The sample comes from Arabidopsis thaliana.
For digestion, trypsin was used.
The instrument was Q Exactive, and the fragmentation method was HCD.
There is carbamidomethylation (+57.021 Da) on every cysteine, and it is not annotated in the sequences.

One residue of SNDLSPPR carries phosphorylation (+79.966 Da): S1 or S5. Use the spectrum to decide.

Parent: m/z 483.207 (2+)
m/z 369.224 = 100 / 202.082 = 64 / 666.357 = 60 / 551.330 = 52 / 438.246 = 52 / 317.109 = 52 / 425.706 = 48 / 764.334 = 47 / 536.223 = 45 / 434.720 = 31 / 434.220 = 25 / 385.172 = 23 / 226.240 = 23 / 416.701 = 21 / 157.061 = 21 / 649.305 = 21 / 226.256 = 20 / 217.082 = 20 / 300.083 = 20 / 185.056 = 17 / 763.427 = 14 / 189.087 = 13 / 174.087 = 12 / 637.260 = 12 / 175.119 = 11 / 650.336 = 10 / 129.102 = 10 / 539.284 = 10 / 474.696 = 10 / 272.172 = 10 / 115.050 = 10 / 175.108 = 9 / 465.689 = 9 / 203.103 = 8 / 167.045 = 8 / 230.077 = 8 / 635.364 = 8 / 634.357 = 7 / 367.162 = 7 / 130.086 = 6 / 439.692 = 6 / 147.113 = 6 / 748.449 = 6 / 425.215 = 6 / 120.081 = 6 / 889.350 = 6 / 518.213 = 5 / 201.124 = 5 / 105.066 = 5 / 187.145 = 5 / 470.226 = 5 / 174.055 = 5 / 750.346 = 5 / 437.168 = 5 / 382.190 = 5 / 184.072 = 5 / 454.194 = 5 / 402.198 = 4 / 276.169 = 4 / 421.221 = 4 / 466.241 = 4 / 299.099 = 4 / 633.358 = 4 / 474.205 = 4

It is on S5, making the peptide SNDLS(ph)PPR. When tested against b2 at 202.082, b3 at 317.109 and y6 at 764.334, the placement at S5 holds and the placement at S1 does not.

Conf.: very strong, 99%
Annotated peaks: [(175.119, "y1"), (272.172, "y2"), (369.224, "y3"), (536.223, "y4"), (649.305, "y5"), (764.334, "y6"), (439.692, "y7²⁺"), (202.082, "b2"), (317.109, "b3"), (438.246, "y4-H3PO4"), (518.213, "y4-H2O"), (551.330, "y5-H3PO4"), (276.169, "y5-H3PO4²⁺"), (666.357, "y6-H3PO4"), (184.072, "b2-H2O"), (185.056, "b2-NH3"), (299.099, "b3-H2O"), (300.083, "b3-NH3"), (174.087, "a2"), (434.220, "p-H3PO4²⁺"), (474.205, "p-H2O²⁺"), (474.696, "p-NH3²⁺"), (230.077, "int(ND)")]